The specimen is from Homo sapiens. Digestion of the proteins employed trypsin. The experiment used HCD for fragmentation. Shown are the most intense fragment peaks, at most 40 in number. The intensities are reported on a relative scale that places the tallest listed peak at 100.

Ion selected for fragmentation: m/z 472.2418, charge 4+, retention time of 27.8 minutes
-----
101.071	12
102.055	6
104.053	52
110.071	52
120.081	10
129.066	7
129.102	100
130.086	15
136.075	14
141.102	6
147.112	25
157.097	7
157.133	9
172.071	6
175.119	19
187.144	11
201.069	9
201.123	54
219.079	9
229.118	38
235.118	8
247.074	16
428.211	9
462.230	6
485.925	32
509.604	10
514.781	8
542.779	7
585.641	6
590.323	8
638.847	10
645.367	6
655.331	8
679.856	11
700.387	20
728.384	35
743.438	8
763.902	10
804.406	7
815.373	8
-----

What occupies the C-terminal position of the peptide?
K, that is, lysine.

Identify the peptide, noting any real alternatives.
MDLAPSKDMGPPKENKK
Match probability: 0.99

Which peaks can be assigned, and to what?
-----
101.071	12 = ?
102.055	6 = imm(E)
104.053	52 = imm(M)
110.071	52 = ?
120.081	10 = ?
129.066	7 = ?
129.102	100 = y1-H2O
130.086	15 = y1-NH3
136.075	14 = ?
141.102	6 = ?
147.112	25 = y1
157.097	7 = ?
157.133	9 = ?
172.071	6 = ?
175.119	19 = ?
187.144	11 = ?
201.069	9 = ?
201.123	54 = ?
219.079	9 = a2
229.118	38 = ?
235.118	8 = ?
247.074	16 = b2
428.211	9 = internal PSKD
462.230	6 = ?
485.925	32 = y13+++
509.604	10 = y14+++
514.781	8 = y9++
542.779	7 = ?
585.641	6 = y16+++
590.323	8 = ?
638.847	10 = ?
645.367	6 = ?
655.331	8 = ?
679.856	11 = y12++
700.387	20 = ?
728.384	35 = y13++
743.438	8 = y6
763.902	10 = y14++
804.406	7 = ?
815.373	8 = ?
-----